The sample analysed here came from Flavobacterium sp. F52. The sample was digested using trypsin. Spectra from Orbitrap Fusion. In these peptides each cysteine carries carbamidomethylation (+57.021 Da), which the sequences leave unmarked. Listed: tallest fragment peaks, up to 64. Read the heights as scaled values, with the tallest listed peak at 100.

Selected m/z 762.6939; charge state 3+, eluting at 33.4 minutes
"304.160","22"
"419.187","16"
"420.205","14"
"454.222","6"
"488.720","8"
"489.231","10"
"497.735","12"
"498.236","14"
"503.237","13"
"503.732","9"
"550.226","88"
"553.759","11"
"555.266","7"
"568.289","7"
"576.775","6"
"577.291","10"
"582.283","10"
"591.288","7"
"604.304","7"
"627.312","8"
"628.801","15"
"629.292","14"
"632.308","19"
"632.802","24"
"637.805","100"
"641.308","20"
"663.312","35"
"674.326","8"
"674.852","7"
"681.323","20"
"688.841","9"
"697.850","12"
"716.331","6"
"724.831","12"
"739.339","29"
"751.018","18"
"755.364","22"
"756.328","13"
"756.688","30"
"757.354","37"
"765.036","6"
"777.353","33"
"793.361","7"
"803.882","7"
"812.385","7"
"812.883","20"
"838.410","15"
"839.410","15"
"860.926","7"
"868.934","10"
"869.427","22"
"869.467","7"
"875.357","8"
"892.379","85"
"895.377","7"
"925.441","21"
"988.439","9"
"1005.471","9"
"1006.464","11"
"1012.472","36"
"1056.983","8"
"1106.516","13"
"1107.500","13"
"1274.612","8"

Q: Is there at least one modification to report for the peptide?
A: Yes, this peptide carries deamidation on N18.

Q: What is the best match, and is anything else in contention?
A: AYKDNFVSSPATIDNIMN[Deamidated]ER (confidence 0.99)

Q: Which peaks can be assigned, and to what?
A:
y2: 304.160
y3: 419.187
b8-H2O++: 454.222
b9-H2O++: 497.735
b9-H2O++ isotope: 498.236
y8++: 503.237
y4: 550.226
y9++: 553.759
b10++: 555.266
y11-H2O++: 628.801
y11-NH3++: 629.292
b12-H2O++: 632.308
b12-NH3++: 632.802
y11++: 637.805
b12++: 641.308
y5: 663.312
y12++: 681.323
b13-H2O++: 688.841
b13++: 697.850
y13-NH3++: 716.331
y13++: 724.831
b6: 739.339
b14++: 755.364
parent-H2O+++: 756.688
y6: 777.353
b15-NH3++: 803.882
b15++: 812.385
b7: 838.410
b7 isotope: 839.410
b16++: 868.934
y7-NH3: 875.357
y7: 892.379
b8: 925.441
y8-NH3: 988.439
y8: 1005.471
b9: 1012.472
y9: 1106.516
y11: 1274.612

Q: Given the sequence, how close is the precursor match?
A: Error in ppm: -1.5 (calculated m/z 762.6951).

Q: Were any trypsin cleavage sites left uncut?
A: After K3; 1 in total.